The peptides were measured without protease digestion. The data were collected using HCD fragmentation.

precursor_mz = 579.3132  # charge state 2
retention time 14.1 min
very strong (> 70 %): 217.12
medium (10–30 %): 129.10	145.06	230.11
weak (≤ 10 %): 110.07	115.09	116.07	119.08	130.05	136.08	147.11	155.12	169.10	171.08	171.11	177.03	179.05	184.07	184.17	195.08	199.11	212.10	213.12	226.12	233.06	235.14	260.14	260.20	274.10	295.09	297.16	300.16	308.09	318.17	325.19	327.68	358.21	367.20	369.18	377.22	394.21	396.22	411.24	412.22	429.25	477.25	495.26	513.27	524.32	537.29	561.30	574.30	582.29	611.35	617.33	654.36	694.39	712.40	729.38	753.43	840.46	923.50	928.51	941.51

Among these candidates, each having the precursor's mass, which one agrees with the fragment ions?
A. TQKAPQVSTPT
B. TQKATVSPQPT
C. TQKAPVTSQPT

A.

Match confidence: high
Peak identities: 169.10 = int(AP); 199.11 = y2-H2O; 212.10 = b2-H2O; 217.12 = y2; 226.12 = int(PQ); 230.11 = b2; 297.16 = int(APQ); 300.16 = y3-H2O; 318.17 = y3; 325.19 = int(PQV); 327.68 = b6^2; 358.21 = b3; 377.22 = b7^2; 396.22 = int(APQV); 411.24 = b4-H2O; 412.22 = b4-NH3; 429.25 = b4; 513.27 = int(PQVST); 654.36 = b6; 729.38 = y7; 753.43 = b7; 840.46 = b8; 923.50 = b9-H2O; 928.51 = y9; 941.51 = b9